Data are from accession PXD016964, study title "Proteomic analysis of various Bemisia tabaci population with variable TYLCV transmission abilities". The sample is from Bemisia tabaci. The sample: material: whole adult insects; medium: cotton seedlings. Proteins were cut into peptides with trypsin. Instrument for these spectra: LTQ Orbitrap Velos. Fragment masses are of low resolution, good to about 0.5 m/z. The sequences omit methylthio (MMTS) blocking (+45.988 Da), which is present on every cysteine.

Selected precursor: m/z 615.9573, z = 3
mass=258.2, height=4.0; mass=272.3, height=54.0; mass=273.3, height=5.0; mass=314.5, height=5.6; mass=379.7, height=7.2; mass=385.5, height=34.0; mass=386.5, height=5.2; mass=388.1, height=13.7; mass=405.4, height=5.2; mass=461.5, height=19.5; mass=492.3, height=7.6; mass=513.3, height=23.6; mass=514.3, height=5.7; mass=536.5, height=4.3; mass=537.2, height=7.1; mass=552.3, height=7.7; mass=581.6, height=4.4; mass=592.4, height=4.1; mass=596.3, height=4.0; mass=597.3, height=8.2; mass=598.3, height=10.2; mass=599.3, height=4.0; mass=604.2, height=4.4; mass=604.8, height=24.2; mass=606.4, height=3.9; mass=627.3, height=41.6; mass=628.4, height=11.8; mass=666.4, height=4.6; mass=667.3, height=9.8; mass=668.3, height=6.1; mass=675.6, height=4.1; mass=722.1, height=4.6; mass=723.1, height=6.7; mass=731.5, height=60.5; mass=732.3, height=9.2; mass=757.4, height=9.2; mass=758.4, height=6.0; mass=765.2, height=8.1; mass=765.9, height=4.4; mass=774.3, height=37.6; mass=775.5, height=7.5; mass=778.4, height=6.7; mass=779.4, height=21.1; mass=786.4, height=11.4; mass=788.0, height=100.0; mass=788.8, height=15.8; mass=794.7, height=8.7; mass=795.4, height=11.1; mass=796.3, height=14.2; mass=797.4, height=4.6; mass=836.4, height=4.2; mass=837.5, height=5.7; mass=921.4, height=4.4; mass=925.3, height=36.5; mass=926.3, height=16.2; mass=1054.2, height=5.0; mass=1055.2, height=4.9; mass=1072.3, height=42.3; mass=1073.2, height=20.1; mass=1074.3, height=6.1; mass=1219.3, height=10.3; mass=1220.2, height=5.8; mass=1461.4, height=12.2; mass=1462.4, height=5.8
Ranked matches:
1. WAFFDEEFFNQIPR | 0.99
Modified residues: none; Elemental formula: C90H116N20O23; Theoretical neutral mass: 1844.8522 Da; Matched intensity: 74%; Bond coverage: 10 of 13; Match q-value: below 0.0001; Observed mass: 1844.850 Da
Fragment assignments:
b2 258.2
y2 272.3
y3 385.5
y3 13C 386.5
y6 2+ or b3-NH3 388.1
y7 2+ 461.5
y4 513.3
y4 13C 514.3
b4 552.3
y5 627.3
y5 13C 628.4
b5 or b10 2+ 667.3
b11 2+ 731.5
y6-NH3 757.4
y6 774.3
y6 13C 775.5
b6-H2O 778.4
y12-NH3 2+ or y12-H2O 2+ 786.4
b12 2+ 788.0
y12 2+ 794.7
b6 796.3
b6 13C 797.4
b13 2+ 836.4
y7 921.4
b7 925.3
b7 13C 926.3
b8 1072.3
b8 13C 1073.2
b9 1219.3
b9 13C 1220.2
b11 1461.4
b11 13C 1462.4